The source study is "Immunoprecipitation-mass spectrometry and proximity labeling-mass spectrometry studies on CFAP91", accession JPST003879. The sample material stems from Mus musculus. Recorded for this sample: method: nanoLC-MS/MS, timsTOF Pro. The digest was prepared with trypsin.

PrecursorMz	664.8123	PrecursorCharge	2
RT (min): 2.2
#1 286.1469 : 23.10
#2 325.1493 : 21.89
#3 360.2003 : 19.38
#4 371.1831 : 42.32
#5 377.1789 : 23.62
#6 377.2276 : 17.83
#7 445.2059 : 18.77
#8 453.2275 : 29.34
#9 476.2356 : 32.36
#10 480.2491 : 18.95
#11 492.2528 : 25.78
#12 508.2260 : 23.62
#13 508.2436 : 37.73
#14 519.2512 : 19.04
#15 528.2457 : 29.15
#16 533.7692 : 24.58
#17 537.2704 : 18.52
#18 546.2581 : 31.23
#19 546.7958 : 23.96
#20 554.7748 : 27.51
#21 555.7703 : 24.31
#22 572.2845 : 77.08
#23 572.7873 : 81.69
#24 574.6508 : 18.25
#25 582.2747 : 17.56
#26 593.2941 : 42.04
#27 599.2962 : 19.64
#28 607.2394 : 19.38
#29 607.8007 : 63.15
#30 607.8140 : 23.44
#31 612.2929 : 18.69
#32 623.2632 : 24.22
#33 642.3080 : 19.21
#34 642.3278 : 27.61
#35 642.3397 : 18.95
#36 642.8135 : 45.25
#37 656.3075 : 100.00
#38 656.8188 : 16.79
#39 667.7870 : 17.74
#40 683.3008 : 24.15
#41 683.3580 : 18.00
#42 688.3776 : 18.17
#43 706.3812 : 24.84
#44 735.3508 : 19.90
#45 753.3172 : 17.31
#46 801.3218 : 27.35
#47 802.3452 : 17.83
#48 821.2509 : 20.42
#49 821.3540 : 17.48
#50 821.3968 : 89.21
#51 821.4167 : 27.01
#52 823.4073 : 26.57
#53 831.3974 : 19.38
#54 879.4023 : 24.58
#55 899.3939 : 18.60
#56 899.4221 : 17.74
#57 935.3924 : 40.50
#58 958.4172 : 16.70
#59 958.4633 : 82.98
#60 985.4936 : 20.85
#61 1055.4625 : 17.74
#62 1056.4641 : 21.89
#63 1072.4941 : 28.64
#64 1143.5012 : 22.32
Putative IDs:
1. (cam)-GAANHDLTDTTR (prob. 75%)
2. anything else (prob. 25%)
Measured neutral mass: 1327.610 Da
Assigned peaks:
- y4, 492.2528
- b5, 508.2260
- y9-NH3^2, 528.2457
- y10^2, 572.2845
- y10^2+i, 572.7873
- y5, 593.2941
- y11^2, 607.8007
- b6, 623.2632
- parent-NH3^2, 656.3075
- y6-H2O, 688.3776
- y6, 706.3812
- y7, 821.3968
- b9-NH3, 935.3924
- y8, 958.4633
- y9-NH3, 1055.4625
- y9-NH3+i, 1056.4641
- y9, 1072.4941